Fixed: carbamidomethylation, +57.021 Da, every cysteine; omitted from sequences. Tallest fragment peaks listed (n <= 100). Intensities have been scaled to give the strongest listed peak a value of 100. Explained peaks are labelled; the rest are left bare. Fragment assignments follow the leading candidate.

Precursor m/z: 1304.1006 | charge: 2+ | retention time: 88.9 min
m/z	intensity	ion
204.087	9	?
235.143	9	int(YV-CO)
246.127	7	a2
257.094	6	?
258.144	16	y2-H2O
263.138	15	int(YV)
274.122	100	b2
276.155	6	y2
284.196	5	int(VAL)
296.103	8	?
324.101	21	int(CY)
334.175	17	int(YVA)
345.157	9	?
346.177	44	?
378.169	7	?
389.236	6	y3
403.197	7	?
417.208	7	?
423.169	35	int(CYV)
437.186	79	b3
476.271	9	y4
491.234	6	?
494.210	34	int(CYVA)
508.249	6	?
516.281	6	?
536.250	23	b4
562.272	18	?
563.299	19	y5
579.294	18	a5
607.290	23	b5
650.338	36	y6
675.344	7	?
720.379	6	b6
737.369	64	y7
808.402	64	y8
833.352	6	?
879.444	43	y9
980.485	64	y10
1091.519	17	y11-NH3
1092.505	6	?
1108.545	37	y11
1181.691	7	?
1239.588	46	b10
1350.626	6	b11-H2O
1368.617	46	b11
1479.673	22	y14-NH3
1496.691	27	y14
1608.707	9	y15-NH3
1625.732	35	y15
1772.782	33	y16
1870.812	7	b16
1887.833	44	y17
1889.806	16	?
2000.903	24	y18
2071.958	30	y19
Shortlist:
- LCYVALDFEQEMQTAASSSSLEK: 99%
Modifications: only the fixed ones | Molecular formula: C111H175N27O41S2 | Mass error: -0.5 ppm | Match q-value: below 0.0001 | Neutral mass: 2606.187 Da | Residues the ladder does not order: L1-C2, E22-K23

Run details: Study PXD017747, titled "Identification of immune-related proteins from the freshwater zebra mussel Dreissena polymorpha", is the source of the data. The sample was obtained from Dreissena polymorpha. Protein cleavage by trypsin. MS/MS acquired on Q Exactive HF.